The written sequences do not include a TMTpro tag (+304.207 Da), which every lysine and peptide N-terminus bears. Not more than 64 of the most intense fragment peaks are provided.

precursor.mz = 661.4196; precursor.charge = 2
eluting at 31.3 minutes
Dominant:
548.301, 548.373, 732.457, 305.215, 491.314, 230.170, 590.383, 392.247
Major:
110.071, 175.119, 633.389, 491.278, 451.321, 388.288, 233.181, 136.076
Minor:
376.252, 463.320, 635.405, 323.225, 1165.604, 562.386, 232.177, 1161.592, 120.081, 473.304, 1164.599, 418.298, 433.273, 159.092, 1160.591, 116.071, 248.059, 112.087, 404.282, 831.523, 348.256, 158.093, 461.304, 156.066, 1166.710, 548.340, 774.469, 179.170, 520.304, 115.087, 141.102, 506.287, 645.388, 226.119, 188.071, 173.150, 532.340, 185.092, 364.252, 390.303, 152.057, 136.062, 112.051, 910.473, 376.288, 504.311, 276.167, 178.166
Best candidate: TLAPSPK (0.90)
Calculated mass: 1320.8262 Da; Precursor mass error: -1.2 ppm; Matched intensity: 28%; Bond coverage: 4 of 6; Protein: Mitotic checkpoint serine/threonine-protein kinase BUB1 (BUB1, O43683); Position in protein: 589-595
Explained peaks:
305.22,intact tag
451.32,y1+
548.37,y2+
562.39,a3+
590.38,b3+
635.41,y3+
732.46,y4+
774.47,b5+

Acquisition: Biological source: Homo sapiens. Conditions of this sample: strain: LNCaP; material: nuclear lysate. Digestion: trypsin. These are HCD spectra acquired on Orbitrap Exploris 480.